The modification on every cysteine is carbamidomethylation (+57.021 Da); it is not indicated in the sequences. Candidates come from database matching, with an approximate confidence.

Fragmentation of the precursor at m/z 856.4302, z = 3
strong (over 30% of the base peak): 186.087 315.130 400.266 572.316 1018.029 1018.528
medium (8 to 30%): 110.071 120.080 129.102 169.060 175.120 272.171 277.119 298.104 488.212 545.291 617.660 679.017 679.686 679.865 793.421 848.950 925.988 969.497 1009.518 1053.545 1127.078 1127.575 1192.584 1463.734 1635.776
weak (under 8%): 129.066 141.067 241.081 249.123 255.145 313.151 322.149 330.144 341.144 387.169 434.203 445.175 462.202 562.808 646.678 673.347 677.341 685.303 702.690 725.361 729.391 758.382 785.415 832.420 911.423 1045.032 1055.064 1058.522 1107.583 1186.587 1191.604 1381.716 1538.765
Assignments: y1 +R 175.120, y2 +P 272.171, y3 +K 400.266, y5 +GD 572.316, y7 +AD 758.382, y10++ +PLR 562.808, y12++ +YA 679.865, y13++ +V 729.391, y14++ +Q 793.421, y16++ +HQ 925.988, y17++ +S 969.497, y18++ +P 1018.029, y19++ +A 1053.545, y20++ +F 1127.078, y21++ +E 1191.604, b2 +GQ 186.087, b3 +E 315.130, b4 +F 462.202, y2-NH3 255.145, y10-NH3 1107.583, y15-NH3++ 848.950, y18-NH3++ 1009.518, y19-NH3++ 1045.032, b2-NH3 169.060, b3-NH3 298.104, b4-NH3 445.175, b15-H2O 1635.776, a4 434.203, int(EF-CO) 249.123, int(EF) 277.119, int(PSH) 322.149, int(PSHQQV) 677.341, Imm-H 110.071, Imm-F 120.080, y18++ isotope 1018.528, y20++ isotope 1127.575
Top hit: GQEFAPSHQQVYAPLRADGDKPR (almost certain)
Modified residues: none
Elemental formula: C112H171N35O35
Monoisotopic mass: 2566.2677 Da
Intensity explained: 77%
Bond coverage: 15 of 22
Precursor neutral mass: 2566.269 Da

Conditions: The sample: run type: standard. MS2 fragmentation method: HCD. Source: synthetic peptides.